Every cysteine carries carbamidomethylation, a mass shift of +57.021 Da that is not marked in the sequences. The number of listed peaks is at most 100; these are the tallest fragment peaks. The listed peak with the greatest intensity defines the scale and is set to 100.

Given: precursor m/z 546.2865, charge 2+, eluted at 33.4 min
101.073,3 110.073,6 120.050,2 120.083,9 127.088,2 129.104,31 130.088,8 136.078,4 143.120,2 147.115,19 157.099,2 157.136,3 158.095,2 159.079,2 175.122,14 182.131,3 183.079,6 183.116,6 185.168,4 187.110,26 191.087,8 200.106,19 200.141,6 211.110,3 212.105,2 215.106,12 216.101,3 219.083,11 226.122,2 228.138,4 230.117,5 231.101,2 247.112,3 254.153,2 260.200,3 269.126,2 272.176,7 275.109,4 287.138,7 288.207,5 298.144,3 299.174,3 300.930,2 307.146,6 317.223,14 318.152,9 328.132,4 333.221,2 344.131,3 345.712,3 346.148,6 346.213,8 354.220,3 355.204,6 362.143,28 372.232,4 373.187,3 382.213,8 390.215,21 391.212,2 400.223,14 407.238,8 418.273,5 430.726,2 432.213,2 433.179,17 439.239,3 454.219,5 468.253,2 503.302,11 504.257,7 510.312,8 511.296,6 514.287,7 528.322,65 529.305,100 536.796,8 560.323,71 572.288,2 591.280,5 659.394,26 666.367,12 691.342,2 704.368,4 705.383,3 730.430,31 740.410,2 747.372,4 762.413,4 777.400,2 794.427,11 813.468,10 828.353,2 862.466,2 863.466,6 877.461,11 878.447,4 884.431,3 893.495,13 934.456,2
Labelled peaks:
  175.12 y1
  390.22 y3
  503.30 y4
  560.32 y5
  659.39 y6
  730.43 y7
  877.46 y8
  439.24 y8^2
  215.11 b2
  362.14 b3
  433.18 b4
  158.10 y1-NH3
  373.19 y3-NH3
  813.47 y8-CH4SO
  407.24 y8-CH4SO^2
  430.73 y8-NH3^2
  298.14 b3-CH4SO
  344.13 b3-H2O
  468.25 b5-CH4SO
  187.11 a2
  514.29 p-CH4SO^2
  228.14 int. AVG
  318.15 int. VM(ox)A
  101.07 imm Q
Proposed peptide: DVM(ox)AVGISQR
Conf.: almost certain
Formula: C44H78N14O16S | Stretches of unproven order: D1-V2, S8-Q9
Further peaks fit a co-eluting peptide: AQVQYIGTGR (2+), giving b2 200.11, b3 299.17, y6 666.37, y7 794.43, y8 893.50

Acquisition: Experimental condition: material: bacterial cells; medium: meat simulation medium; time: exponential growth phase. Proteins were cut into peptides with trypsin. Instrument: Q Exactive HF-X (fragmentation by HCD).